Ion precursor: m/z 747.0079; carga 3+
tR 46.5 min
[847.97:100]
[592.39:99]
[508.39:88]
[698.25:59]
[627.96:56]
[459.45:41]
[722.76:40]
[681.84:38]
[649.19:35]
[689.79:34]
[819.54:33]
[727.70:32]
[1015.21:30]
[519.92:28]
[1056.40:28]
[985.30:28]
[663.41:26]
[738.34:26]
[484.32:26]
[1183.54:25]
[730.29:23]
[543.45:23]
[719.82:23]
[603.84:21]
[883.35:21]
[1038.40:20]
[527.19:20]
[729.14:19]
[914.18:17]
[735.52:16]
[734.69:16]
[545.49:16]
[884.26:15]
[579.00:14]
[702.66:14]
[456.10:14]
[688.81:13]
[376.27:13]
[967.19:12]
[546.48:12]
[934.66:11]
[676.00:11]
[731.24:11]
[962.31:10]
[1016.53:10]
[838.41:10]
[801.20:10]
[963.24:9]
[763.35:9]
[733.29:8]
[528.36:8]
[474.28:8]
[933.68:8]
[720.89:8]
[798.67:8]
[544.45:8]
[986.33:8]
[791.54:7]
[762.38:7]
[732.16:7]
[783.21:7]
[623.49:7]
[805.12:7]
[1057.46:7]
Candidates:
- (ac)-ADSGTAGGAALAAPAPGPGS(ph)GGPGPR, 99%
Modified residues: acetylation on the N-terminus and phosphorylation on S20; Precursor mass error: -2.1 ppm; Matched intensity: 60%; Backbone bonds with an ion: 12 of 25; Species: Homo sapiens; Precursor neutral mass: 2238.002 Da; Stretches of unproven order: A1-S3, G4-T5, G8-A9, P14-A15, P16-G17, G19-R26
What each peak is: y20^2 at 847.97; y13^2 at 592.39; y11^2 at 508.39; y14^2 at 627.96; y11-98^2 or y10^2 at 459.45; b17^2 at 689.79; y19^2 at 819.54; y11 at 1015.21; b13 at 1056.40; b12 at 985.30; y15^2 at 663.41; b18^2 at 738.34; y13 at 1183.54; b9 at 730.29; y16^2 at 719.82; b15-18^2 at 603.84; y21^2 at 883.35; b13-18 at 1038.40; b6-18 at 527.19; y14-98^2 at 579.00; b5-18 at 456.10; b9 13C at 731.24; y23^2 at 962.31; b10 at 801.20; y9-98 at 763.35; b6-18 13C at 528.36; b5 at 474.28; y20-98^2 at 798.67; b12 13C at 986.33; b10-18 at 783.21; b13 13C at 1057.46

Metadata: Derived from Homo sapiens. Recorded for this sample: strain: HEK293T; material: cells; extract: phosphopeptide enrichment (Fe-NTA); fraction: 3. The peptides come from proteins digested with trypsin. Fragmentation by CID; spectra measured on Orbitrap Fusion Lumos. Fragment masses are of low resolution, good to about 0.5 m/z.